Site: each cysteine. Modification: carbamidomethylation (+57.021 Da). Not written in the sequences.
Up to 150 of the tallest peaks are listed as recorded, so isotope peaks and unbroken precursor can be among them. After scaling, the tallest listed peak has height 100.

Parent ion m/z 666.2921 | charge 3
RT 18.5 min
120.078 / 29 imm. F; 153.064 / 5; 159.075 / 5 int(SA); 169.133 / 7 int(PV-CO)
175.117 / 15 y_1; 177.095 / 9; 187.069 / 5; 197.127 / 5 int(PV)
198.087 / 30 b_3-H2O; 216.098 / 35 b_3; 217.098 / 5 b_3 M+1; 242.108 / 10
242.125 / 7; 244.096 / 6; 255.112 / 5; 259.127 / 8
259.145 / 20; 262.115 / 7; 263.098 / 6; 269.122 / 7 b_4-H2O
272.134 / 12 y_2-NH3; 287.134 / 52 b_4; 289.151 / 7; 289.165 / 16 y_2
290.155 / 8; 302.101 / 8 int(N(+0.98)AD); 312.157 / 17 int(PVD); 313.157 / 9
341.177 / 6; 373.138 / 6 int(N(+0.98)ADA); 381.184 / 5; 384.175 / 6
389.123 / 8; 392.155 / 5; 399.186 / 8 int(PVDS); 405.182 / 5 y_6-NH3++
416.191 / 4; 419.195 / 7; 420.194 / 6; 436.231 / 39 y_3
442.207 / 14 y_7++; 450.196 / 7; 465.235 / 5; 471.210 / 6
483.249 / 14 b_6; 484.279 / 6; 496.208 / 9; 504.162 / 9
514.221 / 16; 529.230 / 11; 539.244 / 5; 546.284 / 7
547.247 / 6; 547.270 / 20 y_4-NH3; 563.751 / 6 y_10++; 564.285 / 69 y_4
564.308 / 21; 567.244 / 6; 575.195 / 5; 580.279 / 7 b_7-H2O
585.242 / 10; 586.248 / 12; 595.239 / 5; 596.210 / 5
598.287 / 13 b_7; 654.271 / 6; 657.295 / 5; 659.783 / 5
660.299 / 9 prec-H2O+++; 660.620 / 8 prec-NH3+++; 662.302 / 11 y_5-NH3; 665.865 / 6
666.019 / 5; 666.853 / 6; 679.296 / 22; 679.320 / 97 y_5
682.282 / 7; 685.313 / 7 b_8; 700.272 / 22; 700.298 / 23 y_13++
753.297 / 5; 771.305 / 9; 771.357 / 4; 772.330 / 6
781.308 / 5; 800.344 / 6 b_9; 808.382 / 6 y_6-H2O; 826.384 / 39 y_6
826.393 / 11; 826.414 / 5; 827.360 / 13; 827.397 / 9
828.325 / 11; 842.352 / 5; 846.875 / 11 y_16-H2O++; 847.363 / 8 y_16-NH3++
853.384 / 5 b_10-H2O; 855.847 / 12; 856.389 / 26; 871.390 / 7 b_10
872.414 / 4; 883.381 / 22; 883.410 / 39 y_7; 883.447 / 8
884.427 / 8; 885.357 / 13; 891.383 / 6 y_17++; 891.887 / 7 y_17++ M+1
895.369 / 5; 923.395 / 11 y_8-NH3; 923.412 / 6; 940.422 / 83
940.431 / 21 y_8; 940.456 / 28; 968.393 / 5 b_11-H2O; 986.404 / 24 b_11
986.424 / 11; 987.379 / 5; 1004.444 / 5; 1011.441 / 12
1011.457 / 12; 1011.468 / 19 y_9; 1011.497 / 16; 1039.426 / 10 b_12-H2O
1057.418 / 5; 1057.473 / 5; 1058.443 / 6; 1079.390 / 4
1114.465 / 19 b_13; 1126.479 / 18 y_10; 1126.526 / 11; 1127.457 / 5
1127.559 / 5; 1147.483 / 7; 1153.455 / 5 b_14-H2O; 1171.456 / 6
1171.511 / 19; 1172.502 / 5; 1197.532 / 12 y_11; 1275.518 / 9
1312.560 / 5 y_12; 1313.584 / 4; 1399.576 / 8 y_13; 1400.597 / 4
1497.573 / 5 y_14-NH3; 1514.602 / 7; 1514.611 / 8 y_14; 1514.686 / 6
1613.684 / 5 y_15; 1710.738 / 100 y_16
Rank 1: GSAAPVDSN(+0.98)ADAGGFDQFNR [firm, 99%]
Error: -0.7 ppm; Intensity explained: 54%; Bonds covered: 17 of 19; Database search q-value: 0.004; Order taken from the database: G1-A3

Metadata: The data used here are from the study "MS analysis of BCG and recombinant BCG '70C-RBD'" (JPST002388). Experimental condition: organism: Mycobacterium bovis BCG; medium: Sauton medium; extract: SDS-PAGE gel band, in-gel trypsin digest. Peptides were generated by digestion with trypsin. Spectra from TripleTOF 5600.